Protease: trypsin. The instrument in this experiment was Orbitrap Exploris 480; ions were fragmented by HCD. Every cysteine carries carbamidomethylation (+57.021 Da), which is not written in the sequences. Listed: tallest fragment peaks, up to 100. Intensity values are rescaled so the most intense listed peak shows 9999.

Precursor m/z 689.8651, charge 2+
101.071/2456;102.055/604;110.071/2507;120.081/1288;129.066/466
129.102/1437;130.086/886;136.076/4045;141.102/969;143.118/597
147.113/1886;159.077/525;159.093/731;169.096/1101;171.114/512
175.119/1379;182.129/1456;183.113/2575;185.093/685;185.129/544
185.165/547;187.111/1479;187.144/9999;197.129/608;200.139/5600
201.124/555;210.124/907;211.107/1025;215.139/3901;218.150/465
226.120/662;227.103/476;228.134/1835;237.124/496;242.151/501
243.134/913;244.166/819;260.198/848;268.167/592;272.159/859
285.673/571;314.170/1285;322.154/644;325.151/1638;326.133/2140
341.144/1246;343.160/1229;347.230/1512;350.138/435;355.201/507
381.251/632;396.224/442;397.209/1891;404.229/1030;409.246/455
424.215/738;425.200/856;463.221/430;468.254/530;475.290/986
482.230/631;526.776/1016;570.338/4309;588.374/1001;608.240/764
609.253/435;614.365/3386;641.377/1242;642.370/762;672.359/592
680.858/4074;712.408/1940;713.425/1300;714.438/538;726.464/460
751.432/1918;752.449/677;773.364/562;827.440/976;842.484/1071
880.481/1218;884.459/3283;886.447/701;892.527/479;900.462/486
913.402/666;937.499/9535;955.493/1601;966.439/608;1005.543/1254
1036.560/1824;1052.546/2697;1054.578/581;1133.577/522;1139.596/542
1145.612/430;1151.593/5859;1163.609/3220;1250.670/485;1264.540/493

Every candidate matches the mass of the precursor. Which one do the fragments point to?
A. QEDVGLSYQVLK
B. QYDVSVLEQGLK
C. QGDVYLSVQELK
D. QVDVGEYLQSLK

It's D: QVDVGEYLQSLK. Matching the b and y ions to the spectrum gives 3 for A, 3 for B, 3 for C and 13 for D.

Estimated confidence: 0.99
Annotation: 101.071 -> a1, 102.055 -> imm E, 129.102 -> y1-H2O, 130.086 -> y1-NH3, 136.076 -> imm Y, 147.113 -> y1, 200.139 -> a2, 210.124 -> b2-H2O, 211.107 -> b2-NH3, 228.134 -> b2, 260.198 -> y2, 314.170 -> int VDV, 325.151 -> b3-H2O, 326.133 -> b3-NH3, 343.160 -> b3, 347.230 -> y3, 424.215 -> b4-H2O, 425.200 -> b4-NH3, 463.221 -> int GEYL, 475.290 -> y4, 482.230 -> b5-NH3, 588.374 -> y5, 680.858 -> precursor-H2O++, 751.432 -> y6, 880.481 -> y7, 886.447 -> b8-H2O, 937.499 -> y8, 1036.560 -> y9, 1133.577 -> y10-H2O, 1151.593 -> y10, 1250.670 -> y11